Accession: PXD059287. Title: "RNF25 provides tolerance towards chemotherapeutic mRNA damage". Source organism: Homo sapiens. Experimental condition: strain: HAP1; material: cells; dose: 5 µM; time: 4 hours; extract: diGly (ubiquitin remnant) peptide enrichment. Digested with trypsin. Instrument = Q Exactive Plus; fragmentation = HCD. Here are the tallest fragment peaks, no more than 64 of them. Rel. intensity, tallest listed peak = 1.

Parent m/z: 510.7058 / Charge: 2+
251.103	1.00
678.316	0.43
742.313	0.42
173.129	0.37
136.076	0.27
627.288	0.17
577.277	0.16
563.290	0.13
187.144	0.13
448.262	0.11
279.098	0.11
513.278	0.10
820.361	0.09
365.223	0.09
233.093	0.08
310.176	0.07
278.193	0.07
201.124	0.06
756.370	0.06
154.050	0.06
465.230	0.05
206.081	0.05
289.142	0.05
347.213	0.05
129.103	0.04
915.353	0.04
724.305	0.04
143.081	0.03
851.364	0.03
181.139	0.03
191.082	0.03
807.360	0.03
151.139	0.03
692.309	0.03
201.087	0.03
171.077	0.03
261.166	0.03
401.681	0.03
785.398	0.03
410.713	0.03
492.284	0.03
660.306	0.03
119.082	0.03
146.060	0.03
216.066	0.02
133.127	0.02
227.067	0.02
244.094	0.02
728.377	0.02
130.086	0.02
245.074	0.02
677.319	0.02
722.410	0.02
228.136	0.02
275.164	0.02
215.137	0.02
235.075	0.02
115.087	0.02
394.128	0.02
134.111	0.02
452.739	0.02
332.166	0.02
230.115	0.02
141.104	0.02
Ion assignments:
mz,ion
181.14,y1 +R(+6)
278.19,y2 +P
365.22,y3 +S
627.29,y5 +DM(ox)
742.31,y6 +D
279.10,b2 +DY
394.13,b3 +D
261.17,y2-NH3
347.21,y3-H2O
448.26,y4-CH4SO
563.29,y5-CH4SO
678.32,y6-CH4SO
724.31,y6-H2O
251.10,a2
235.08,int(M(ox)S)
136.08,imm(Y)
Rank 1: DYDDM(ox)SPR(+6), probability 99%
Elemental formula: C34[13C]6H59N11O18S; Mass error: +0.9 ppm; Intensity explained: 57%; Cleavages seen: 5 of 7; From protein: Heterogeneous nuclear ribonucleoprotein K (HNRNPK, P61978); Position in protein: 279-286; Neutral mass: 1019.397 Da; Residues the ladder does not order: D1-Y2, D4-M5